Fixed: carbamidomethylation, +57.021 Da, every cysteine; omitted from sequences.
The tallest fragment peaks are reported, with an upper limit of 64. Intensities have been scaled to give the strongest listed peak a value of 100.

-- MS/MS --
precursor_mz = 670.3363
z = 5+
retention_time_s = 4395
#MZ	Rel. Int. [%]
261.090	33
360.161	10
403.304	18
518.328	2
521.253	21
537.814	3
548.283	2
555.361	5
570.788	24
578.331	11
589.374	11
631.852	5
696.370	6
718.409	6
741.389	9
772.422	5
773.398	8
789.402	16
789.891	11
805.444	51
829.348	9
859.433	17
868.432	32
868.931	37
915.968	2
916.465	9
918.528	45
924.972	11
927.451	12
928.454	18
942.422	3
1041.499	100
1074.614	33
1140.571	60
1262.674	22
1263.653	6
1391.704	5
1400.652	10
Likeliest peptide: VLVHEYEGNVMEVIGTGEEGMGVISEADKKK - 0.99
Modified residues: none
Elemental formula: C144H235N37O50S2
Theoretical neutral mass: 3346.6425 Da
Matched intensity: 90%
Cleavages seen: 18 of 30
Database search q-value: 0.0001
Observed mass: 3346.645 Da
Residues whose order the peaks leave open: V1-E5, E7-G8, M11-E12, G15-T16, G17-E18, G20-M21, G22-V23
Peaks accounted for: ME internal = 261.09 | VME internal = 360.16 | y3 = 403.30 | y4 = 518.33 | b9^2+ = 521.25 | y10^2+ = 537.81 | b10^2+ = 570.79 | b5 = 578.33 | y5 = 589.37 | y12^2+ = 631.85 | y13^2+ = 696.37 | y6 = 718.41 | b6 = 741.39 | y15^2+ = 789.40 | y7 = 805.44 | y17-H2O^2+ = 859.43 | y17^2+ = 868.43 | y17^2+ isotope = 868.93 | y18-H2O^2+ = 915.97 | y18-NH3^2+ = 916.47 | y8 = 918.53 | y18^2+ = 924.97 | b8 = 927.45 | b9 = 1041.50 | y10 = 1074.61 | b10 = 1140.57 | y12 = 1262.67 | y13 = 1391.70 | b12 = 1400.65

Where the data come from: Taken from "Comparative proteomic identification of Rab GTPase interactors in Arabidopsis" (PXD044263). Organism: Arabidopsis thaliana. Sample conditions: strain: Col-0; material: roots; treatment: naphthyl acetic acid; dose: 5 µM; time: 3 days after treatment (17 days growth); medium: 0.3x Murashige and Skoog, 1% sucrose, liquid; extract: anti-GFP co-immunoprecipitation of crosslinked microsomes. Digestion protease: trypsin. Measured on Q Exactive.